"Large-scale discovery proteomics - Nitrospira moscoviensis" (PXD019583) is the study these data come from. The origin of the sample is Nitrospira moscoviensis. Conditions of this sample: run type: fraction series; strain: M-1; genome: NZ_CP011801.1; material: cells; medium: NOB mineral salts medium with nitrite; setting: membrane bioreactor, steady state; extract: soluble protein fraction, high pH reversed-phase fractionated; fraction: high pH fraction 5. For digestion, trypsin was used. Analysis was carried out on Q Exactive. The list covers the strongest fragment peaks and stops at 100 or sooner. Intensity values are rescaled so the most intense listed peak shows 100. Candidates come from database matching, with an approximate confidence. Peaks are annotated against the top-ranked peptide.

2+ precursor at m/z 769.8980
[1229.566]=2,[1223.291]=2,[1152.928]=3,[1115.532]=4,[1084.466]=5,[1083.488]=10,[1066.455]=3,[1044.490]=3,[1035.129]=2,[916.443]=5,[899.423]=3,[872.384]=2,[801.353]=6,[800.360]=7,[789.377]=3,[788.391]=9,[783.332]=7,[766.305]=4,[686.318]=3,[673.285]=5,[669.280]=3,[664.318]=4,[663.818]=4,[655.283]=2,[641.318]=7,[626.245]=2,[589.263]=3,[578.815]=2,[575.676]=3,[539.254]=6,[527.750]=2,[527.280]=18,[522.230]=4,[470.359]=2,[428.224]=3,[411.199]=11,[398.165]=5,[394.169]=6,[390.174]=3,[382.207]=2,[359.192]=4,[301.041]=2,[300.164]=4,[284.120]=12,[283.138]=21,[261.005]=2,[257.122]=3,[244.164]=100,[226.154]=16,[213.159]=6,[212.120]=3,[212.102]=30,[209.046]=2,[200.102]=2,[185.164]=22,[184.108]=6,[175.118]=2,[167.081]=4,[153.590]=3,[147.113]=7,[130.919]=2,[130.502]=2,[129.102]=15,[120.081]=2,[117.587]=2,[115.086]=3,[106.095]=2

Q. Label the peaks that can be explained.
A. y1 = 147.113, y2 = 244.164, y3 = 359.192, y5 = 527.280, y6 = 641.318, y7 = 788.391, y8 = 916.443, y9 = 1044.490, y10 = 1115.532, y11 = 1229.566, y12^2 = 663.818, b2 = 213.159, y1-H2O = 129.102, y2-H2O = 226.154, y8-NH3 = 899.423, a2 = 185.164, internal-PN-CO = 184.108, internal-AQ = 200.102, internal-PN = 212.102, internal-QQ = 257.122, internal-PNA = 283.138, internal-QFN = 390.174, internal-NPAD = 398.165, internal-PNAQ = 411.199, internal-PNAQQ = 539.254, internal-PNAQQF = 686.318, immonium F = 120.081, y12^2 M+1 = 664.318

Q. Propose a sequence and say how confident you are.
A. VLPNAQQFNPADPK 99%

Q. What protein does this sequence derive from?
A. Putative Amidohydrolase (NITMOv2_1071, A0A0K2GA91), residues 145 to 158.